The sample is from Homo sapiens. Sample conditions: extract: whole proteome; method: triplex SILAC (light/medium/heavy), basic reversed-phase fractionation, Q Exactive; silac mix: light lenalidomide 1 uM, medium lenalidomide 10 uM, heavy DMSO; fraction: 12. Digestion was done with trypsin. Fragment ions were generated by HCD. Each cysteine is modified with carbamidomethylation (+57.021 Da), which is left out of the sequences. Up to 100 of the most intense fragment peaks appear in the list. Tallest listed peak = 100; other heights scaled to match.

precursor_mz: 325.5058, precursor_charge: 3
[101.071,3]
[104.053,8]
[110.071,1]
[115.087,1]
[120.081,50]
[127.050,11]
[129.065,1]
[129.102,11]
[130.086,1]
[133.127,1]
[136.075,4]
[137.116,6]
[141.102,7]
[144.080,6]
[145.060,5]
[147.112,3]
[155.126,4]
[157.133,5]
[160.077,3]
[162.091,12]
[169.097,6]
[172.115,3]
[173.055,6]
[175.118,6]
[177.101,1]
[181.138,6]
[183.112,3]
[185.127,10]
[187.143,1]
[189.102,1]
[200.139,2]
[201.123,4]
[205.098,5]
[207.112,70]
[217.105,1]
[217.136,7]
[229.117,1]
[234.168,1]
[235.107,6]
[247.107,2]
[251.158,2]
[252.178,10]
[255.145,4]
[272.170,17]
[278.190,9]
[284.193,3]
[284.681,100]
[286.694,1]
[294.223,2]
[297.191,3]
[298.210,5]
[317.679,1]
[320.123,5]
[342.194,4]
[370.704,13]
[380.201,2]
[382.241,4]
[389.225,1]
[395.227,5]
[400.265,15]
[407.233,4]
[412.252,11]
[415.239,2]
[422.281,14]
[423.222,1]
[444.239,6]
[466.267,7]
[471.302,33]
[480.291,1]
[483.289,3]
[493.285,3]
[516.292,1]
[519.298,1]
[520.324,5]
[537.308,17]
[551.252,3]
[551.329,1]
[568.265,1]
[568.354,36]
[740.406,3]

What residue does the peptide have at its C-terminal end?
Arginine, written R.

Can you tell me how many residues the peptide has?
A total of 9 residues.

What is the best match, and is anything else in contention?
SFGDPAKPR (confident)

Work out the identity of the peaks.
- 175.12: y1
- 272.17: y2
- 400.27: y3
- 471.30: y4
- 568.35: y5
- 284.68: y5++
- 342.19: y6++
- 740.41: y7
- 370.70: y7++
- 444.24: y8++
- 235.11: b2
- 255.15: y2-NH3
- 551.33: y5-NH3
- 207.11: a2
- 141.10: int(PA-CO)
- 145.06: int(GD-CO)
- 169.10: int(PA)
- 173.06: int(GD)
- 177.10: int(FG-CO)
- 200.14: int(AK)
- 205.10: int(FG)
- 297.19: int(PAK)
- 320.12: int(FGD)
- 120.08: imm F

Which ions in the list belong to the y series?
y1, y2, y3, y4, y5, y6, y7 and y8.

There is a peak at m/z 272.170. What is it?
You are looking at y2 at m/z 272.170, which corresponds to the last 2 residues (PR), charge 1+.

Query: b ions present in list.
b2.

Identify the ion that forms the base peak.
At m/z 284.681 the ion is y5++, which denotes the last 5 residues (PAKPR), charge 2+.